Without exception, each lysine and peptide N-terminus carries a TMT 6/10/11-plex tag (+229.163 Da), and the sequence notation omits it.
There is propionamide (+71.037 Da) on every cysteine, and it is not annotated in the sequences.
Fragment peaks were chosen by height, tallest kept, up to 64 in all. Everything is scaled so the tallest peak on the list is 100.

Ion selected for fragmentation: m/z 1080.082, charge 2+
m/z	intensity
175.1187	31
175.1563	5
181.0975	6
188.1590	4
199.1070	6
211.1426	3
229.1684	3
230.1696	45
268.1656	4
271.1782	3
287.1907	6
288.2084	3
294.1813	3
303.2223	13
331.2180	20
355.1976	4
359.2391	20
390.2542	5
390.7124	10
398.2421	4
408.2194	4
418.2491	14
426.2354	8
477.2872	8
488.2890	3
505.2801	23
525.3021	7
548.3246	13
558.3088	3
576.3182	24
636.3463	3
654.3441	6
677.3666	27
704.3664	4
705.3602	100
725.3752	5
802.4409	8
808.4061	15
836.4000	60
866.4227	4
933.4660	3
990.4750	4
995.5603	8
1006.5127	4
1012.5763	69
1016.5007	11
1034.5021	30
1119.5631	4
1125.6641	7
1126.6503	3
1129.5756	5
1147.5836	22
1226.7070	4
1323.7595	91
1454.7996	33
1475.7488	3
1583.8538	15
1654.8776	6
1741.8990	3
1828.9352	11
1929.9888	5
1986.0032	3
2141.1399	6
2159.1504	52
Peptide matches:
1. TSSAEMPTIPLGSAVEAIR (prob. 0.99)
Mods: only the fixed ones
Calculated mass: 2158.1507 Da
Intensity explained: 87%
Bonds covered: 12 of 18
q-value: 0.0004
Protein: MICOS complex subunit Mic60 (Immt, Q8CAQ8)
Fragment matches: 175.1187 y1 | 359.2391 y3 | 802.4409 y8 | 1012.5763 y10 | 1125.6641 y11 | 1226.7070 y12 | 1323.7595 y13 | 1454.7996 y14 | 1583.8538 y15 | 1654.8776 y16 | 1741.8990 y17 | 1828.9352 y18 | 331.2180 b1 | 418.2491 b2 | 505.2801 b3 | 576.3182 b4 | 705.3602 b5 | 836.4000 b6 | 1034.5021 b8 | 1147.5836 b9 | 271.1782 y2-NH3 | 558.3088 b4-H2O | 1129.5756 b9-H2O | 303.2223 a1 | 390.2542 a2 | 477.2872 a3 | 548.3246 a4 | 677.3666 a5 | 808.4061 a6 | 2159.1504 precursor | 181.0975 int(PT-H2O) | 199.1070 int(PT) | 211.1426 int(IP) | 268.1656 int(PLG) | 355.1976 int(PLGS) | 426.2354 int(PLGSA) | 525.3021 int(PLGSAV) | 230.1696 whole tag

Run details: The biological material was derived from Mus musculus. Sample details: material: brain myelin; mixed conditions: wild type and FA2H knockout at 6, 13 and 17 months. Protein digestion was performed with trypsin. The instrument in this experiment was LTQ Orbitrap Velos. The peak lists were processed by MaxQuant, which moves fragments of known charge to their 1+ m/z.